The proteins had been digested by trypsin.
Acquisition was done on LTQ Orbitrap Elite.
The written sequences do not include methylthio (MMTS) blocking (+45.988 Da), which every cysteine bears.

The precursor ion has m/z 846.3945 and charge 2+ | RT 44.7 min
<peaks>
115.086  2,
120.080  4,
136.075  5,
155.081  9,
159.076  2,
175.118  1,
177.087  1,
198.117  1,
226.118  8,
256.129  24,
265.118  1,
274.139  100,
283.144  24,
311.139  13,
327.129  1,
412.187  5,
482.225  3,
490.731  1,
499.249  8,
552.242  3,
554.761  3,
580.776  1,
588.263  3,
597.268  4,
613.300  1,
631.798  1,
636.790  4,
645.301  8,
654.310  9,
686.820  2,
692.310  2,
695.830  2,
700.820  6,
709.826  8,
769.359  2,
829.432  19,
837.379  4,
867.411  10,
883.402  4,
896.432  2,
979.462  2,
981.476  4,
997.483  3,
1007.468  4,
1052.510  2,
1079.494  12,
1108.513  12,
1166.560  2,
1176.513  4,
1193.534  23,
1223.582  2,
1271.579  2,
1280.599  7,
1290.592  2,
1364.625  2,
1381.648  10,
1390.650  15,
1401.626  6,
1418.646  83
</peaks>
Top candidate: FYTGGNARPDNPQPGT
Conf.: firm
Modified residues: none
Formula: C73H106N22O25
Mass error: +2.7 ppm
Cleavages seen: 12 of 15
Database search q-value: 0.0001
Specificity: one end was not made by the enzyme
Annotation: y3 274.139 | b13 1418.646 | y3-H2O 256.129 | a2 283.144 | b11 1193.534 | a13 1390.650 | b2 311.139 | b10 1079.494 | b8 867.411 | y14 1381.648 | int PG 155.081 | int PQ 226.118 | y5 499.249 | b13++ 709.826 | y13 1280.599 | b13-H2O++ 700.820 | b13-NH3 1401.626 | imm. Y 136.075 | b3 412.187 | parent-H2O++ 837.379 | imm. F 120.080 | b11++ 597.268 | b12-H2O++ 636.790 | b11-NH3 1176.513 | y9 981.476 | y5-NH3 482.225 | int PDNPQ 552.242 | b11-H2O++ 588.263 | y10 1052.510 | y14-NH3 1364.625 | b12 1290.592 | y11 1166.560 | y12 1223.582 | y2-H2O 159.076 | y13-H2O++ 631.798 | y6 613.300 | int PDN 327.129 | y2 177.087 | int YT 265.118